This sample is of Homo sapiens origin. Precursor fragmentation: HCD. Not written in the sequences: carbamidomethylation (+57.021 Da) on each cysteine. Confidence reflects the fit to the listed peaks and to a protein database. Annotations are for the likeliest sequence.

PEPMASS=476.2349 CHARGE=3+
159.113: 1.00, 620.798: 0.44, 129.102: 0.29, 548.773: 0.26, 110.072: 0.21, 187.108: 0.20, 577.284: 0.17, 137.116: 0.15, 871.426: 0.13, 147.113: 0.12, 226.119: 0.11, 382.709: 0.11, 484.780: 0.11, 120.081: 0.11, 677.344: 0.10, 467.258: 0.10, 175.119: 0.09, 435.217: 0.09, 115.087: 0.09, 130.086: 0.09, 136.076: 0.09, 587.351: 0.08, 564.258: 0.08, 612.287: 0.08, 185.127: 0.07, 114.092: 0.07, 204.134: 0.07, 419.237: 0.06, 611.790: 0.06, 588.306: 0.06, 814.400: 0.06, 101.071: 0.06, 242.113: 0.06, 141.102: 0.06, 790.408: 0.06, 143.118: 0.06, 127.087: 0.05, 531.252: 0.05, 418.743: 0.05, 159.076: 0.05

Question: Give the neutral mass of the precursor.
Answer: By the relation M = (m/z − 1.00728) × 3, M is 1425.683 Da.

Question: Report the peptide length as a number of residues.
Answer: Length: 15 residues.

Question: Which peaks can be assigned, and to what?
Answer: 147.113 is y1 +K | 204.134 is y2 +G | 435.217 is y5 +SGS | 564.258 is y6 +E | 677.344 is y7 +L | 814.400 is y8 +H | 871.426 is y9 +G | 548.773 is y11++ +PQ | 577.284 is y12++ +G | 620.798 is y13++ +S | 187.108 is b2 +SV | 612.287 is b13++ | 129.102 is y1-H2O | 130.086 is y1-NH3 | 611.790 is y13-H2O++ | 531.252 is b11-H2O++ | 159.113 is a2 | 226.119 is PQ internal | 242.113 is SGP internal | 101.071 is immonium Q | 110.072 is immonium H

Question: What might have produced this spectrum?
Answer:
1. SVSGPQGHLESGSGK (almost certain)

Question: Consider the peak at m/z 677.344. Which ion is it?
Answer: m/z 677.344 is identified as y7, representing the last 7 residues (LESGSGK), charge 1+.

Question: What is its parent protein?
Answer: Neuroblast differentiation-associated protein AHNAK (AHNAK, Q09666), residues 5641 to 5655.

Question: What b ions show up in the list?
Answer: b2 and b13.

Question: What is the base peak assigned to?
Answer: Peak at m/z 159.113, assigned a2: the first 2 residues (SV), charge 1+, minus CO.